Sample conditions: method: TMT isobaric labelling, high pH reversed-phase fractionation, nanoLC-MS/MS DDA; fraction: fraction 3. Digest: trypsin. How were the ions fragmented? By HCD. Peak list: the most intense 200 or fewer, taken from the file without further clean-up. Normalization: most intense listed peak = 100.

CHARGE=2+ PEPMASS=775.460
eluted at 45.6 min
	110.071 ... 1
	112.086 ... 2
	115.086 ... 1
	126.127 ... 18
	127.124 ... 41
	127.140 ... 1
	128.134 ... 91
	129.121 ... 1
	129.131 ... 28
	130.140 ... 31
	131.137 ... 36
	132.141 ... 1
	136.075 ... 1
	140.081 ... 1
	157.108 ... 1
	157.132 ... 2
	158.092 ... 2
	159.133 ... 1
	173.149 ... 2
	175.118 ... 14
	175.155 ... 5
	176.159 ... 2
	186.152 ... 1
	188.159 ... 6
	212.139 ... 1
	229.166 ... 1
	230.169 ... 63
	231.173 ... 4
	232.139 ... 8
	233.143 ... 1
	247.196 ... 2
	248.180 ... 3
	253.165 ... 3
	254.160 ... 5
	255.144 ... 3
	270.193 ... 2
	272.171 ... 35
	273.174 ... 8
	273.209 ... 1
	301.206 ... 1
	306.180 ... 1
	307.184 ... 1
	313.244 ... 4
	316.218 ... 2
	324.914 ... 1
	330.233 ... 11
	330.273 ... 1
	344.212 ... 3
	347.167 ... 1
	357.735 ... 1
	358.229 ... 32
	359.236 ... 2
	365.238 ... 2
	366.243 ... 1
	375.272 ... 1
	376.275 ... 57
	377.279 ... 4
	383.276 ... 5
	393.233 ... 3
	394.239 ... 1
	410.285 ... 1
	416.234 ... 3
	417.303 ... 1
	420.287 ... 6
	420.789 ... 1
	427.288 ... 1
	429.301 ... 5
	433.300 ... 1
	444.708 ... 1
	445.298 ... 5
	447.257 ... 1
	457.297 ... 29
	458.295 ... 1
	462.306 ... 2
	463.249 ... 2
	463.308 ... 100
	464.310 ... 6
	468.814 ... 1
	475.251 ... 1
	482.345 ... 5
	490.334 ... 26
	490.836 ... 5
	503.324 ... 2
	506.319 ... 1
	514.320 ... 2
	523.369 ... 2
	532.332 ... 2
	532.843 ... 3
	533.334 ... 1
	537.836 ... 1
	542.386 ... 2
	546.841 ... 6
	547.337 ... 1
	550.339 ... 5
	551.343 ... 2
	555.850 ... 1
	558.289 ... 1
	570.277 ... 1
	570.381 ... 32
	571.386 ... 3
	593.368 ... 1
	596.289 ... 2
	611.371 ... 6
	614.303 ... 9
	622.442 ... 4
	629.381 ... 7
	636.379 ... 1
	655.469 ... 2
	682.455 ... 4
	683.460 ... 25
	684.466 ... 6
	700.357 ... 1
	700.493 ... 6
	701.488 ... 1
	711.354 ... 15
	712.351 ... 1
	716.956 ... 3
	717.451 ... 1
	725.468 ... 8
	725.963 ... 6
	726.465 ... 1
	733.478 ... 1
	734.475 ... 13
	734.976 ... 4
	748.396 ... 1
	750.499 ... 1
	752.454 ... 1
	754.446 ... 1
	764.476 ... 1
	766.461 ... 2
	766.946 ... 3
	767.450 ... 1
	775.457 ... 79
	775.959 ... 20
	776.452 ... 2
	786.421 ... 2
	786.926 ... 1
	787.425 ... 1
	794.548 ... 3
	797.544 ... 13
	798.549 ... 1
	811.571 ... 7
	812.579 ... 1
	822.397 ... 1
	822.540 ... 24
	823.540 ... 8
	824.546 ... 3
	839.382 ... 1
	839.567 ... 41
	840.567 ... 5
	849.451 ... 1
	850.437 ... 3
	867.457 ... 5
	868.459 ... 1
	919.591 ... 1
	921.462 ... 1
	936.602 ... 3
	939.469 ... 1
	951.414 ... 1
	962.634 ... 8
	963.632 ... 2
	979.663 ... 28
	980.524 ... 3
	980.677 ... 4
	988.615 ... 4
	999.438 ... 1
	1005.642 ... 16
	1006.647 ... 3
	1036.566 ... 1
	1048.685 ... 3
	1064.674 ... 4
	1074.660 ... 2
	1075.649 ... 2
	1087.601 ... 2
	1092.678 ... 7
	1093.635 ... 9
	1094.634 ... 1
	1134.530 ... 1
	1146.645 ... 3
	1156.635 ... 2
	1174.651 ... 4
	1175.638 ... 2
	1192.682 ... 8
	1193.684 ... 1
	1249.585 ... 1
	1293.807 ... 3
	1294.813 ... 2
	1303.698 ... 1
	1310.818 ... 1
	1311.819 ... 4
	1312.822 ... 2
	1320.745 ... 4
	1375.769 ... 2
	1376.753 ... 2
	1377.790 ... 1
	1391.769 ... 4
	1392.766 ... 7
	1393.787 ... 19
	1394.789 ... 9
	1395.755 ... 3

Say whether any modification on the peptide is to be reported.
Yes, list a TMT 6/10/11-plex tag on the N-terminus, trioxidation on C7 and a TMT 6/10/11-plex tag on K9.

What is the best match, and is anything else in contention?
(tmt)-QVLIRPC(triox)SK(tmt) - fairly high

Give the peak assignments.
376.275  y1
463.308  y2
614.303  y3
711.354  y4
867.457  y5
1192.682  y8
358.229  b1
457.297  b2
570.381  b3
683.460  b4
839.567  b5
420.287  b5++
468.814  b6++
1174.651  b8
445.298  y2-H2O
596.289  y3-H2O
849.451  y5-H2O
850.437  y5-NH3
822.540  b5-NH3
919.591  b6-NH3
1156.635  b8-H2O
330.233  a1
429.301  a2
542.386  a3
655.469  a4
811.571  a5
1146.645  a8
766.461  precursor-H2O++
766.946  precursor-NH3++
775.457  precursor++
254.160  int. RP
270.193  int. IR
383.276  int. LIR
482.345  int. VLIR
112.086  imm. R-NH3
230.169  cleaved tag
126.127  tag reporter
127.124  tag reporter
127.140  tag reporter
128.134  tag reporter
129.131  tag reporter
130.140  tag reporter
131.137  tag reporter
132.141  tag reporter 13C
231.173  cleaved tag 13C
377.279  y1 13C
420.789  b5++ 13C
464.310  y2 13C
571.386  b3 13C
684.466  b4 13C
767.450  precursor-NH3++ 13C
775.959  precursor++ 13C
812.579  a5 13C
823.540  b5-NH3 13C
824.546  b5-NH3 13C2
840.567  b5 13C
868.459  y5 13C
1193.684  y8 13C